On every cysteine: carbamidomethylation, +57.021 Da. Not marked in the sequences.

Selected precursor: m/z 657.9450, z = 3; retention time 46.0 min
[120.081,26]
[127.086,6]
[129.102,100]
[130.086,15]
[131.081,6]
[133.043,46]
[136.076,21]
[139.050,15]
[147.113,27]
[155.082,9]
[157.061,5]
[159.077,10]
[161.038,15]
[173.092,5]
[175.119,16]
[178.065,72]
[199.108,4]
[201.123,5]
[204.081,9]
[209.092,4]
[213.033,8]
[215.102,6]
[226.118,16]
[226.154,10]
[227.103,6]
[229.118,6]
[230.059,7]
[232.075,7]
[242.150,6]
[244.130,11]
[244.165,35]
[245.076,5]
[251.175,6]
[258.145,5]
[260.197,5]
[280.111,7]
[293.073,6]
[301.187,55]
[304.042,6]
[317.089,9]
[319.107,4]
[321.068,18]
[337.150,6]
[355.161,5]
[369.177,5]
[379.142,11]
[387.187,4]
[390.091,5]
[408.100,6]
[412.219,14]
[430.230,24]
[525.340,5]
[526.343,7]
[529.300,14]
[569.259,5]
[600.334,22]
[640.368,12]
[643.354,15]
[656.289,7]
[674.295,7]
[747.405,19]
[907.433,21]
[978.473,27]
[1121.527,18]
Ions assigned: 147.113 y1, 244.165 y2, 301.187 y3, 430.230 y4, 529.300 y5, 600.334 y6, 747.405 y7, 907.433 y8, 978.473 y9, 1121.527 y10, 321.068 b2, 408.100 b3, 129.102 y1-H2O, 130.086 y1-NH3, 226.154 y2-H2O, 412.219 y4-H2O, 390.091 b3-H2O, 133.043 a1, 293.073 a2, 127.086 GP-CO internal, 131.081 SA-CO internal, 155.082 GP internal, 159.077 SA internal, 201.123 VE-CO internal, 204.081 AC-CO internal, 215.102 E(me)A internal, 229.118 VE internal, 232.075 AC internal, 244.130 DK internal, 245.076 ED internal, 319.107 CSA internal, 369.177 DKE(me)-H2O internal, 379.142 ACF internal, 387.187 DKE(me) internal, 120.081 imm F
Best hit: CCSAEDKE(me)ACFAVEGPK - strong
Calculated mass: 1970.8172 Da; Explained intensity: 67%; Bonds covered: 12 of 16; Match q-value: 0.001; Observed mass: 1970.813 Da

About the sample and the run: Digestion enzyme: trypsin. The data come from Q Exactive.